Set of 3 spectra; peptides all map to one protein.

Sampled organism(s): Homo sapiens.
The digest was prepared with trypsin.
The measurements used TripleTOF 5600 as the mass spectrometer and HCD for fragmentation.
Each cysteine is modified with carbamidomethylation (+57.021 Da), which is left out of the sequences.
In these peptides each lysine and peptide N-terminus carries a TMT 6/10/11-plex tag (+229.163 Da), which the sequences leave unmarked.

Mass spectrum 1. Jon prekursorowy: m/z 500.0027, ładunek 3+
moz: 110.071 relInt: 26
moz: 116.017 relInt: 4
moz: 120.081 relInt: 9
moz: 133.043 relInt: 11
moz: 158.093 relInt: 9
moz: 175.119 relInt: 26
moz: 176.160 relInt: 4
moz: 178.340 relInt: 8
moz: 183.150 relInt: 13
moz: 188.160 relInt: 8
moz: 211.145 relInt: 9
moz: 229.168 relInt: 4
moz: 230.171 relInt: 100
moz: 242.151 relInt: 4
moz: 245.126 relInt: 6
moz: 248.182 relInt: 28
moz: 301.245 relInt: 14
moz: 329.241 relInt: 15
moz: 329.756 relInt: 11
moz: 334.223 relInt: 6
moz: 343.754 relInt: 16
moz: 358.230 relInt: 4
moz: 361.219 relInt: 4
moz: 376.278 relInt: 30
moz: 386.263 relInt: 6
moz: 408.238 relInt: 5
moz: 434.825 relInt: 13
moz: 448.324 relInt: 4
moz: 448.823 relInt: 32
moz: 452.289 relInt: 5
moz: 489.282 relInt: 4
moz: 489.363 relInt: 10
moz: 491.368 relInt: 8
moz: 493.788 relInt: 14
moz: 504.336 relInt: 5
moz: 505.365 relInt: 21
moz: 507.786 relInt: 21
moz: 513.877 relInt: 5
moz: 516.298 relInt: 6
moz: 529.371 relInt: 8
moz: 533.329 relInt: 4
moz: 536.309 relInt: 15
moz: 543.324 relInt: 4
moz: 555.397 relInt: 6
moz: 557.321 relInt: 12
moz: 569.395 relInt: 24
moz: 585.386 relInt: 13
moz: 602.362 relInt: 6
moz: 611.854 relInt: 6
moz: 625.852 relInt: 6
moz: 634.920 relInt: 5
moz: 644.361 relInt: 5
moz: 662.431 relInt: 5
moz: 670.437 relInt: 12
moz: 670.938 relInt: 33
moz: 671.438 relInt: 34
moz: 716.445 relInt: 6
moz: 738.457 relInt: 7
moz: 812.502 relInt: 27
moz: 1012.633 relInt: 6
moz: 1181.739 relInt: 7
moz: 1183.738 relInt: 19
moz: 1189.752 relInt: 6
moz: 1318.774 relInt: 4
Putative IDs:
* VKPLLQVSR, 99%
Assignments:
- y1-NH3, 158.093
- y1, 175.119
- cleaved tag, 230.171
- y2-NH3, 245.126
- a1, 301.245
- b1, 329.241
- b2²⁺, 343.754
- y6²⁺, 358.230
- y3, 361.219
- b4²⁺, 448.823
- int PLLQ, 452.289
- y4, 489.282
- b5²⁺, 505.365
- b6²⁺, 569.395
- y8²⁺, 585.386
- y5, 602.362
- y7, 812.502

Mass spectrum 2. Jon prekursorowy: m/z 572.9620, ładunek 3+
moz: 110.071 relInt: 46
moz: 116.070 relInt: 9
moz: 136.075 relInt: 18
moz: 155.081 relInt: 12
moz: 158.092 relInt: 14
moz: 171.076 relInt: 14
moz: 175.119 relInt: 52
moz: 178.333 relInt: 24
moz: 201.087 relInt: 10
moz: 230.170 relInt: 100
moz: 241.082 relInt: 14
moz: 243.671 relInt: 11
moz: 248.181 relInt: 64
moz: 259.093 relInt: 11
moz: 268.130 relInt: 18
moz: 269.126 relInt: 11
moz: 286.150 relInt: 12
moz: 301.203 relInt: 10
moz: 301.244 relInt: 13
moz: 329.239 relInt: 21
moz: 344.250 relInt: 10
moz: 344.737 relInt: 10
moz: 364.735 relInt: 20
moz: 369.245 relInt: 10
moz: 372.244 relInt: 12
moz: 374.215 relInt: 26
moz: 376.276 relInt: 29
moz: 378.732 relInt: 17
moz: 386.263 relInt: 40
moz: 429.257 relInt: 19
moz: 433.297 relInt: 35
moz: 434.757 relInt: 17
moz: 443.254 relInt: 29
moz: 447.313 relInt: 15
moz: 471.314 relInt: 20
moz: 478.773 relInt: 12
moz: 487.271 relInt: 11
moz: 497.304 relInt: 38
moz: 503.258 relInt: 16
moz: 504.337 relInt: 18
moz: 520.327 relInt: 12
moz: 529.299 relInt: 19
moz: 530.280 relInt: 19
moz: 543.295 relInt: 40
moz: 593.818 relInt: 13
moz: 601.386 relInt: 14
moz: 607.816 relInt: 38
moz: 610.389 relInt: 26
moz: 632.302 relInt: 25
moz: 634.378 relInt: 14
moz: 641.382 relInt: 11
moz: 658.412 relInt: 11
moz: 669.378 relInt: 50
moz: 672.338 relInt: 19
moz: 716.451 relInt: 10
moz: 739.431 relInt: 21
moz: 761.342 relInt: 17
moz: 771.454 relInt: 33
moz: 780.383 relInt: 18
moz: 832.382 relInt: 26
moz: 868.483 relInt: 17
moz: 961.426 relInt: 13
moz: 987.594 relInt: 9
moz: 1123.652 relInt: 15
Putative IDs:
* RQLEEAEEEAQR, 99%
Assignments:
- y1-NH3, 158.092
- y1, 175.119
- cleaved tag, 230.170
- y2-NH3, 286.150
- y3, 374.215
- b4²⁺, 378.732
- b5²⁺, 443.254
- b6²⁺, 478.773
- b2-NH3, 497.304
- y4, 503.258
- b7²⁺, 543.295
- b8²⁺, 607.816
- b3-NH3, 610.389
- y5, 632.302
- b9²⁺, 672.338
- b4-NH3, 739.431
- y6, 761.342
- y7, 832.382
- b5-NH3, 868.483
- y8, 961.426

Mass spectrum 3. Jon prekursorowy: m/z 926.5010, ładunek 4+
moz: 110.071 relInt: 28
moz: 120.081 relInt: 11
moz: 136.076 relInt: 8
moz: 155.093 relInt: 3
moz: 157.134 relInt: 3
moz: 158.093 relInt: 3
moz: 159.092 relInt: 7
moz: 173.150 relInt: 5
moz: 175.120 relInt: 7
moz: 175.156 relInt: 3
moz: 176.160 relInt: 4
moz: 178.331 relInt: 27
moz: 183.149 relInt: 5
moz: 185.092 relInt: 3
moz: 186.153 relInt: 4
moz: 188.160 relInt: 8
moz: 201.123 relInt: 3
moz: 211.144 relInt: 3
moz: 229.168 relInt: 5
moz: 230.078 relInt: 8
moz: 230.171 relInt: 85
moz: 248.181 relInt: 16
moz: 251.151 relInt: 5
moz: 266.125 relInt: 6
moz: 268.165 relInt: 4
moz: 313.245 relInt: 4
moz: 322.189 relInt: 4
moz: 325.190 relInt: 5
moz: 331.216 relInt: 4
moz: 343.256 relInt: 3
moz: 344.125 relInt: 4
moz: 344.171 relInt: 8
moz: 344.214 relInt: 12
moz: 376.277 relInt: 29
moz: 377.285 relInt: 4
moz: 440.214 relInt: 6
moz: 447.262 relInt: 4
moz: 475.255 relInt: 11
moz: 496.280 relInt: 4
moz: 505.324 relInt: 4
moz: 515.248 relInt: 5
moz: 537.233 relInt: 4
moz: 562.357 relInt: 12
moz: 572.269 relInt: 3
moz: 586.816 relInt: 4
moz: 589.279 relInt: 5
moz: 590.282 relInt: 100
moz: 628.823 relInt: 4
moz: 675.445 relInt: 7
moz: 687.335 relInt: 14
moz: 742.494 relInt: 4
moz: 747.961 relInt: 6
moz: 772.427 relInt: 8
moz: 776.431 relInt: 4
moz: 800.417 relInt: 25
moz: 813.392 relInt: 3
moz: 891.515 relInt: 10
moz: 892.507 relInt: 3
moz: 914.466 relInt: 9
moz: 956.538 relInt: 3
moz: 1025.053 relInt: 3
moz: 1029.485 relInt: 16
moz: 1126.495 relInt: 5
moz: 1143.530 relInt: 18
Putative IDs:
* NMDPLNDNIATLLHQSSDKFVSELWK, 99%
Assignments:
- imm H, 110.071
- imm F, 120.081
- imm W, 159.092
- int PL-CO, 183.149
- int PL, 211.144
- int ND, 230.078
- cleaved tag, 230.171
- int LH, 251.151
- int HQ, 266.125
- int PLN, 325.190
- b1, 344.214
- y1, 376.277
- int DPLN, 440.214
- a2, 447.262
- b2, 475.255
- y2, 562.357
- b3-H2O, 572.269
- b3, 590.282
- y3, 675.445
- b4, 687.335
- y8²⁺, 747.961
- a5, 772.427
- b5, 800.417
- y5, 891.515
- y11²⁺, 892.507
- b6, 914.466
- y12²⁺, 956.538
- y13²⁺, 1025.053
- b7, 1029.485
- b8-NH3, 1126.495
- b8, 1143.530

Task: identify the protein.
Myosin-9 (MYH9, P35579).